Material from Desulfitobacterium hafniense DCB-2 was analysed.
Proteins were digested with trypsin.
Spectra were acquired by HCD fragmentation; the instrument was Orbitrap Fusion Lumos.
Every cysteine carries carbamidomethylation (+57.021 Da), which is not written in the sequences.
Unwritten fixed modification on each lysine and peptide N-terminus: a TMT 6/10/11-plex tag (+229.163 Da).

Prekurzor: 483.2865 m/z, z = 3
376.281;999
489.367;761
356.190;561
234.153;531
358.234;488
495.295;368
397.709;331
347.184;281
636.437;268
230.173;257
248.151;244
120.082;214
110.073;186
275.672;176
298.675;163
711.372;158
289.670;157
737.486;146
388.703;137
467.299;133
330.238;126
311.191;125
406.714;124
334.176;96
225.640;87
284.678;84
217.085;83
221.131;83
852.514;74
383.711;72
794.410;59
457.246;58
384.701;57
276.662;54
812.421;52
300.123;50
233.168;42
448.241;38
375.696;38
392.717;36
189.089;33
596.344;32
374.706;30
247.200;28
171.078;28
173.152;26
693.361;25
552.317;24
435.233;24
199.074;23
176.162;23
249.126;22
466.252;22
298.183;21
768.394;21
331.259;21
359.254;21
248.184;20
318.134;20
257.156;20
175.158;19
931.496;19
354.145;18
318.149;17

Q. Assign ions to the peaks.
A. 376.281 (y1 +K), 489.367 (y2 +I), 636.437 (y3 +F), 737.486 (y4 +T), 852.514 (y5 +D), 358.234 (b1 +Q), 495.295 (b2 +H), 248.151 (b2^2), 596.344 (b3 +T), 298.675 (b3^2), 711.372 (b4 +D), 356.190 (b4^2), 812.421 (b5 +T), 406.714 (b5^2), 359.254 (y1-NH3), 289.670 (b3-H2O^2), 693.361 (b4-H2O), 347.184 (b4-H2O^2), 794.410 (b5-H2O), 397.709 (b5-H2O^2), 330.238 (a1), 467.299 (a2), 189.089 (TD-CO internal), 199.074 (TD-H2O internal), 217.085 (TD internal), 221.131 (TF-CO internal), 249.126 (TF internal), 300.123 (TDT-H2O internal), 318.134 (TDT internal), 354.145 (HTD internal), 110.073 (imm. H), 120.082 (imm. F), 230.173 (whole tag)

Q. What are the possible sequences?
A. QHTDTFIK
Confidence in the match: almost certain, 99%
Other contenders: none close

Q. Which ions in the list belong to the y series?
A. y1, y2, y3, y4 and y5.

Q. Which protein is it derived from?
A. Radical SAM domain protein (Dhaf_4173, B8FTT9), residues 169 to 176.